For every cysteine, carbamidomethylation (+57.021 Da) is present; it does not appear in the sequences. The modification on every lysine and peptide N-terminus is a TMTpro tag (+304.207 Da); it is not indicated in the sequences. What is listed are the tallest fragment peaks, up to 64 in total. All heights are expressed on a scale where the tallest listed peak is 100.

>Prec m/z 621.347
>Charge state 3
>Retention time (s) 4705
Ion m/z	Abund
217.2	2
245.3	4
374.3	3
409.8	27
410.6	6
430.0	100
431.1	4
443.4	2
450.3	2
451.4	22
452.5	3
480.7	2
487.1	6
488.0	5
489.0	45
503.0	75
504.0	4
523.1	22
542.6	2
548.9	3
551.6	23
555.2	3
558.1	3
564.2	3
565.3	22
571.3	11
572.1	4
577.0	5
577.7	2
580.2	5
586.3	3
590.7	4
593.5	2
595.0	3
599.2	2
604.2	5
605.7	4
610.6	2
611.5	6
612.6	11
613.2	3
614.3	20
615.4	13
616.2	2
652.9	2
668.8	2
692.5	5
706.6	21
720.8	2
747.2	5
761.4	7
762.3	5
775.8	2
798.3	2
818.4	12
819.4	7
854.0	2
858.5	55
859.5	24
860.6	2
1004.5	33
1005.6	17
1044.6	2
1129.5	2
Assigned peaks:
409.8: b5++
430.0: y4++
451.4: y1
452.5: y1 isotope
503.0: b6++
523.1: y5++
551.6: b7++
614.3: y2
706.6: b9++
761.4: y3
818.4: b5
819.4: b5 isotope
858.5: y4
859.5: y4 isotope
1004.5: b6
1005.6: b6 isotope
1044.6: y5
Proposed sequence: HAAYAWPFYK, probability 99%
Formula: C80[13C]14H130N16[15N]4O19
Monoisotopic mass: 1861.0172 Da
Explained intensity: 66%
Cleavages seen: 5 of 9
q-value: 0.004
Residues whose order the peaks leave open: H1-A5

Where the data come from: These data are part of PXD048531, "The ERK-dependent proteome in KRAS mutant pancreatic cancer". Sample source (organism): Homo sapiens. Enzyme used for proteolysis: trypsin. Spectra from Orbitrap Fusion Lumos, fragmentation method CID. Fragment m/z values are accurate only to about 0.5.